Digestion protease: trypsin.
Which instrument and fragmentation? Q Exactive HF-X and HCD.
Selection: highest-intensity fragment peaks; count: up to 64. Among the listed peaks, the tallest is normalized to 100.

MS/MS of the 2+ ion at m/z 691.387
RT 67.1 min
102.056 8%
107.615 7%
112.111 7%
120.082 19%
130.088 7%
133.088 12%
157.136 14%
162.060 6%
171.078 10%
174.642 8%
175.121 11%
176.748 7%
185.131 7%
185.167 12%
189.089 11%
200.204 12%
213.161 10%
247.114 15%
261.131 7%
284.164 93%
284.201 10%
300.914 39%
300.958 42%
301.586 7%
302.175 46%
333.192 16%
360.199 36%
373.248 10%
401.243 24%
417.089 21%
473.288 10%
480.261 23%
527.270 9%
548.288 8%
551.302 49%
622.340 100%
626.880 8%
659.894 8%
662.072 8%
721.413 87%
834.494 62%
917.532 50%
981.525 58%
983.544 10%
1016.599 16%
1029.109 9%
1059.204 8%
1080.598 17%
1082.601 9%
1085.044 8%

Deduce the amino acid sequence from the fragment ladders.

The precursor ion (m/z 691.387, charge 2+) has a neutral mass of 1380.759 Da.

y-ion ladder, read starting at the C-terminus, from H2O plus a proton (19.018):
y1 175.121: +156.103 = R
y3 333.192: +158.071 = a gap that fits A + S, or G + T (order open)
y4 480.261: +147.069 = F
y5 551.302: +71.041 = A
y6 622.340: +71.038 = A
y7 721.413: +99.073 = V
y8 834.494: +113.081 = L/I
y9 981.525: +147.031 = M(+15.99)
y10 1080.598: +99.073 = V
Interval from the last y ion to the full peptide (MH+): 301.17 = a gap (residues unknown)

Beginning at a proton (1.007), read the b ions from the N-terminus:
b2 189.089: +188.082 = a gap that fits G + M, or S + T (order open)
b3 302.175: +113.086 = L/I
b4 401.243: +99.068 = V
b5 548.288: +147.045 = M(+15.99)

From these steps alone: [gap 188.082]LVM[Oxidation]LVAAF[gap 158.071]R. L = Leu or Ile.

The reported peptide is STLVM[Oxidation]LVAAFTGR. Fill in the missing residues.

188.082 = ST (calculated 188.080)
158.071 = TG (calculated 158.069)
Calculated mass 1380.744 Da; observed 1380.759 Da.

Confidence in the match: 99%
Interpreted peaks: 120.082 immonium F | 171.078 b2-H2O | 175.121 y1 | 185.167 internal LV-CO | 189.089 b2 | 213.161 internal LV | 247.114 internal VM[Oxidation] | 261.131 internal M[Oxidation]L | 284.164 b3-H2O | 284.201 internal LVA | 302.175 b3 | 333.192 y3 | 360.199 internal LVM[Oxidation] | 373.248 a4 | 401.243 b4 | 473.288 internal LVM[Oxidation]L | 480.261 y4 | 548.288 b5 | 551.302 y5 | 622.340 y6 | 721.413 y7 | 834.494 y8 | 917.532 y9-CH4SO | 981.525 y9 | 1016.599 y10-CH4SO | 1080.598 y10